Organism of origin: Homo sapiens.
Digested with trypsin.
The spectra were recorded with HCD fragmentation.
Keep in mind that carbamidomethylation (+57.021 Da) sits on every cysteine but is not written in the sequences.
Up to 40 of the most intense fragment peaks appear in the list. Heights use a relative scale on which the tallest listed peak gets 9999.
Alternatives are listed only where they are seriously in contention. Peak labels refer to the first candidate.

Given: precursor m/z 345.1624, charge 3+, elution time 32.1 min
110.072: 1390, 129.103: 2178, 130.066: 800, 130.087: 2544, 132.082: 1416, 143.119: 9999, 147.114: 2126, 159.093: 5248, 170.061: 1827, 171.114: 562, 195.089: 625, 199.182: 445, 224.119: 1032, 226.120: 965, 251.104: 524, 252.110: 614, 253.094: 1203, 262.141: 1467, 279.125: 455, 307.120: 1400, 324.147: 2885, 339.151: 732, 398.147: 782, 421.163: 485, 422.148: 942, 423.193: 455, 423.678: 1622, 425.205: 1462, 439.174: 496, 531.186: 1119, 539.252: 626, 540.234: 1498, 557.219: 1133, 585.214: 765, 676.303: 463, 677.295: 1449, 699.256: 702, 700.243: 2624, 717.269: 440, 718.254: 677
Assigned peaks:
110.07 immonium H
129.10 y1-H2O+
130.09 y1-NH3+
143.12 a2+
147.11 y1+
159.09 immonium W
171.11 b2+
253.09 HN[+0.9840] internal
262.14 y2+
324.15 WH internal
339.15 y5++
423.68 y6-NH3++
425.21 y3+
439.17 WHN[+0.9840] internal
531.19 HN[+0.9840]YD internal
540.23 y4+
677.30 y5+
First choice: GIWHN[+0.9840]YDK (prob. 90%)
Formula: C48H64N12O14
Explained intensity: 65%
Protein's organism: Homo sapiens